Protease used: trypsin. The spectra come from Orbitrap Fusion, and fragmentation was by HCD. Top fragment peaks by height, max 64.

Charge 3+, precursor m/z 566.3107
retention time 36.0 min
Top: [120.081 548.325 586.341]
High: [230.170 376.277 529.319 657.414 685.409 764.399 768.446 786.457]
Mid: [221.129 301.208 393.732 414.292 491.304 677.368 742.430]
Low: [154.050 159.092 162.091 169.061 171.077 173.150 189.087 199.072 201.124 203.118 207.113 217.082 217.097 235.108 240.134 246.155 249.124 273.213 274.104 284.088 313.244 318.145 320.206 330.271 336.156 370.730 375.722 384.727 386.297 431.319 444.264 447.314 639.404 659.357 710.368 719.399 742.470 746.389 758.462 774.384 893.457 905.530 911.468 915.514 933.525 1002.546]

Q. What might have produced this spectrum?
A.
1. (+229.16)-AIDGVTFSEGDK(+229.16) 99%

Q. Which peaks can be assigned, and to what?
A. {"376.277": "y1+ +K(+229.16)", "491.304": "y2+ +D", "246.155": "y2++", "548.325": "y3+ +G", "677.368": "y4+ +E", "764.399": "y5+ +S", "911.468": "y6+ +F", "301.208": "b1+ +(+229.16)-A", "414.292": "b2+ +I", "529.319": "b3+ +D", "586.341": "b4+ +G", "685.409": "b5+ +V", "786.457": "b6+ +T", "933.525": "b7+ +F", "659.357": "y4-H2O+", "746.389": "y5-H2O+", "893.457": "y6-H2O+", "768.446": "b6-H2O+", "915.514": "b7-H2O+", "1002.546": "b8-H2O+", "273.213": "a1+", "386.297": "a2+", "657.414": "a5+", "758.462": "a6+", "905.530": "a7+", "189.087": "internal-SE-CO", "199.072": "internal-SE-H2O", "201.124": "internal-VT", "207.113": "internal-FS-CO", "217.082": "internal-SE", "217.097": "internal-FS-H2O", "221.129": "internal-TF-CO", "235.108": "internal-FS", "249.124": "internal-TF", "274.104": "internal-SEG", "318.145": "internal-TFS-H2O", "336.156": "internal-TFS", "120.081": "Imm-F", "230.170": "cleaved tag"}

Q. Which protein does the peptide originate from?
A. Neural cell adhesion molecule 2 (Ncam2, Q6RKB3), residues 337 to 348.

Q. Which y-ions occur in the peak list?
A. y1, y2, y3, y4, y5 and y6.

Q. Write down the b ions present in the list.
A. b1, b2, b3, b4, b5, b6 and b7.